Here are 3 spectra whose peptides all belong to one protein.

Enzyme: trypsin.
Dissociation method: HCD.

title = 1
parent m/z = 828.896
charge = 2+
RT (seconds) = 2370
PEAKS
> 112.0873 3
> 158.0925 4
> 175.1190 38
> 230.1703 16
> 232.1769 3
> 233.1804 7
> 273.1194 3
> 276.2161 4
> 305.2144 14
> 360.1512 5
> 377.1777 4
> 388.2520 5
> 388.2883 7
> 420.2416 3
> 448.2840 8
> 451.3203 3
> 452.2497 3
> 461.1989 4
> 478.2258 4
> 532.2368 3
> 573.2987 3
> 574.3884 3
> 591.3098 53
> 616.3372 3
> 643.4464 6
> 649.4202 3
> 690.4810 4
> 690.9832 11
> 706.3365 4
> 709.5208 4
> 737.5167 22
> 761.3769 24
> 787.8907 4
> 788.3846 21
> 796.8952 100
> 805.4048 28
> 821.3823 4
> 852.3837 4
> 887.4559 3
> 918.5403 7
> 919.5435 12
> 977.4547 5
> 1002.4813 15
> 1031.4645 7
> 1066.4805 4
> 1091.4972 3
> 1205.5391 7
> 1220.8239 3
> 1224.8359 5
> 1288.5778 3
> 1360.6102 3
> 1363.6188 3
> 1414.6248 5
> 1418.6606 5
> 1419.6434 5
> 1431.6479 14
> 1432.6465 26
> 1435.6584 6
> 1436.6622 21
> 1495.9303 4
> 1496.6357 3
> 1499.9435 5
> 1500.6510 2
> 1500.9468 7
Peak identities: p-CH4SO²⁺ at 796.8952; y5 at 591.3098; y1 at 175.1190; y7 at 805.4048; y7-NH3 at 788.3846; b7-CH4SO at 1002.4813; whole tag at 305.2144; y11 at 1205.5391; y3-NH3 at 360.1512; y9 at 977.4547; y4-NH3 at 461.1989; b7 at 1066.4805; b5 at 852.3837; y6 at 706.3365; y4 at 478.2258; y1-NH3 at 158.0925; y3 at 377.1777; b1 at 452.2497; y10 at 1091.4972; y2-NH3 at 273.1194; R-NH3 immonium at 112.0873; b6-CH4SO at 887.4559; y5-H2O at 573.2987; b3-CH4SO at 616.3372
Best candidate: (+304.21)-M(+15.99)NNGDVDLTSDR (confidence 0.99)

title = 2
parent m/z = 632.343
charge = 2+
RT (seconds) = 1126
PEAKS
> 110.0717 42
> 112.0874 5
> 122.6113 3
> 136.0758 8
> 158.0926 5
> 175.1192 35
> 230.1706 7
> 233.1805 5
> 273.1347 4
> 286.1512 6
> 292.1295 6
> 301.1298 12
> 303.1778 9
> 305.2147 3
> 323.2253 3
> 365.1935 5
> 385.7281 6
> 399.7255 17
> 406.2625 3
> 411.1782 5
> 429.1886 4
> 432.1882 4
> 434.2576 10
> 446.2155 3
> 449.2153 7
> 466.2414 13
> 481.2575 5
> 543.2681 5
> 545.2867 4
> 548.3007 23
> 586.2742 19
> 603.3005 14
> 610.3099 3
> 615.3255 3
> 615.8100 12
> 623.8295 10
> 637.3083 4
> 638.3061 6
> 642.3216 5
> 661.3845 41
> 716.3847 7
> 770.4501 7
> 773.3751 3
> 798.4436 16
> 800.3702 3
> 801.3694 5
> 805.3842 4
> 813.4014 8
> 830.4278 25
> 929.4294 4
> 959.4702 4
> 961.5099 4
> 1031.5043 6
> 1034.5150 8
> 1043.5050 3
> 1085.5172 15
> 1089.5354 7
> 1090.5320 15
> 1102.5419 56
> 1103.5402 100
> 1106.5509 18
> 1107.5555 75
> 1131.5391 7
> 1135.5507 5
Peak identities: H immonium at 110.0717; b3 at 661.3845; y1 at 175.1192; y6 at 830.4278; b2 at 548.3007; y4-NH3 at 586.2742; b4²⁺ at 399.7255; b4 at 798.4436; y4 at 603.3005; y3 at 466.2414; internal HY at 301.1298; b1 at 434.2576; p-NH3²⁺ at 623.8295; y2 at 303.1778; y6-NH3 at 813.4014; Y immonium at 136.0758; y3-NH3 at 449.2153; y5 at 716.3847; a4 at 770.4501; y2-NH3 at 286.1512; internal YQ at 292.1295; R-NH3 immonium at 112.0874; y1-NH3 at 158.0926; internal NIH at 365.1935; b5²⁺ at 481.2575; b5 at 961.5099; internal HYQ at 429.1886; internal HY-CO at 273.1347; b6²⁺ at 545.2867; whole tag at 305.2147; a1 at 406.2625
Best candidate: (+304.21)-ENIHYQR (confidence 0.99)

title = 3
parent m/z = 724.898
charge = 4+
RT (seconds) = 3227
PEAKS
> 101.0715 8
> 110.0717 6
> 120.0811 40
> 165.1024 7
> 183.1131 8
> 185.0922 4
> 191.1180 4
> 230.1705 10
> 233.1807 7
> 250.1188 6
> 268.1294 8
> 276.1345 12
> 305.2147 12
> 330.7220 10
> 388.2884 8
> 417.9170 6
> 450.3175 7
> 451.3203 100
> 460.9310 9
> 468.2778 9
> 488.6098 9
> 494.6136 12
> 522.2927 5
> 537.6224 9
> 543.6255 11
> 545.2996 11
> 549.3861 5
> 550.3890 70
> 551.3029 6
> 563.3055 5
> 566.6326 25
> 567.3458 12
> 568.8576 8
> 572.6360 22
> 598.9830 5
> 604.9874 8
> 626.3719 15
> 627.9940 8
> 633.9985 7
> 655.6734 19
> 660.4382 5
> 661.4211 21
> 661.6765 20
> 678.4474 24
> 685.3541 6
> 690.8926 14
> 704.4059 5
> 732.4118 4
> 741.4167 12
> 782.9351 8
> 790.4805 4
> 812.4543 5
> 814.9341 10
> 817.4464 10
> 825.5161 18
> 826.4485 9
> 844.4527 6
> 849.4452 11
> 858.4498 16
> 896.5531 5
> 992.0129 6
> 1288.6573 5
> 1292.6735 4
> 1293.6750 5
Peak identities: y1 at 451.3203; y2 at 550.3890; F immonium at 120.0811; y3 at 678.4474; b9³⁺ at 572.6360; y3-NH3 at 661.4211; y4 at 825.5161; b9²⁺ at 858.4498; b5²⁺ at 626.3719; b6²⁺ at 690.8926; b7²⁺ at 741.4167; whole tag at 305.2147; b7³⁺ at 494.6136; b2 at 567.3458; internal FQ at 276.1345; b8³⁺ at 543.6255; b9-H2O²⁺ at 849.4452; b8²⁺ at 814.9341; b6³⁺ at 460.9310; b1 at 468.2778; Q immonium at 101.0715; b10³⁺ at 604.9874; b4²⁺ at 568.8576; b11³⁺ at 633.9985; H immonium at 110.0717; b5³⁺ at 417.9170; b12-H2O²⁺ at 992.0129; b3 at 704.4059; y3-H2O at 660.4382; y5 at 896.5531; b7-H2O²⁺ at 732.4118; internal SP at 185.0922
Best candidate: (+304.21)-YVHK(+304.21)DETM(+15.99)SPSTAFQVK(+304.21) (confidence 0.99)

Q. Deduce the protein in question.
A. Contactin-1 (CNTN1, Q12860, Homo sapiens).

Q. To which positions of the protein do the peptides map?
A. MNNGDVDLTSDR (79-90), ENIHYQR (552-558), YVHKDETMSPSTAFQVK (767-783).

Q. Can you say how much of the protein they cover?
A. Out of 1018 residues, 36; that is 4%.